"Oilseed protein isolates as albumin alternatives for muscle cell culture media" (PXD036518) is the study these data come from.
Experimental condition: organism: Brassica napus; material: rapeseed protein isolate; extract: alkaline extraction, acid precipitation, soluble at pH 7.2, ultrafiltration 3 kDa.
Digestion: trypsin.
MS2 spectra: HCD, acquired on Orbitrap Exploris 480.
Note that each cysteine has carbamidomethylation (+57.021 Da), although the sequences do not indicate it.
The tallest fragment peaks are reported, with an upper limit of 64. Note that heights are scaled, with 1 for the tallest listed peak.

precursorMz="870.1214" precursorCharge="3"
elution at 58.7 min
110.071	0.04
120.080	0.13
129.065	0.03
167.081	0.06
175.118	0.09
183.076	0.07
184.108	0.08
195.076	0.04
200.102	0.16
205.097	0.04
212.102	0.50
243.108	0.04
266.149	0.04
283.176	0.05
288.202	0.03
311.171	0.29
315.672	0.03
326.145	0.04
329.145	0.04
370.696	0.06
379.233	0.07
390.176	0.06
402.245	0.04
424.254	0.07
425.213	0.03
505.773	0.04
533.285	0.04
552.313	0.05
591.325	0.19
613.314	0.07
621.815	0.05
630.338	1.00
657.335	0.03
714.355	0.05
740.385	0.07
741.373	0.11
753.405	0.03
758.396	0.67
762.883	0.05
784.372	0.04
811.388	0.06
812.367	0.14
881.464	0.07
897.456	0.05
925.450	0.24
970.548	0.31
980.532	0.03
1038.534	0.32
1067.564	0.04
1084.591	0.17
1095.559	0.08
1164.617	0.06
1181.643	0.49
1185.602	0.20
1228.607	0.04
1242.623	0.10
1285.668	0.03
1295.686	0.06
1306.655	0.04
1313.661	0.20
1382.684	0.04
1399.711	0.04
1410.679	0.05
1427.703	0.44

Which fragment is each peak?
y5 630.338 | y6 758.396 | int(NP) 212.102 | y10 1181.643 | b13 1427.703 | b9 1038.534 | y8 970.548 | int(PNV) 311.171 | b8 925.450 | b10 1185.602 | b12 1313.661 | y10++ 591.325 | y9 1084.591 | b2 200.102 | b7 812.367 | imm. F 120.080 | y6-NH3 741.373 | b11 1242.623 | y1 175.118 | int(NP-CO) 184.108 | b2-NH3 183.076 | y5-NH3 613.314 | int(PNVI) 424.254 | b15-NH3++ 811.388 | int(FGAN) 390.176 | y11 1295.686 | y10-NH3 1164.617 | b14++ 762.883 | int(PNVIQ) 552.313 | a8 897.456 | b13-NH3 1410.679 | b11++ 621.815 | b13++ 714.355 | b3 329.145 | y9-NH3 1067.564 | y3 402.245 | y4 533.285 | a7 784.372 | a13 1399.711 | int(NPN) 326.145 | imm. H 110.071 | int(FG) 205.097 | int(GAN) 243.108 | int(GA) 129.065 | y5++ 315.672 | int(NPNV) 425.213 | y2 288.202 | a12 1285.668 | b12++ 657.335

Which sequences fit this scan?
AQEQFAHLLFGANPNVIQPMNIR (0.99)

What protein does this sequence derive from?
Myrosinase-associated protein (HID58_020627, A0ABQ8CU55, Brassica napus), residues 341 to 363 (other genes whose proteins hold it: 5).

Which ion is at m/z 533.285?
The ion at m/z 533.285 is y4, corresponding to the last 4 residues (MNIR), charge 1+.

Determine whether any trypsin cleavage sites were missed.
No.

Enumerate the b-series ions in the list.
b2, b3, b7, b8, b9, b10, b11, b12, b13 and b14.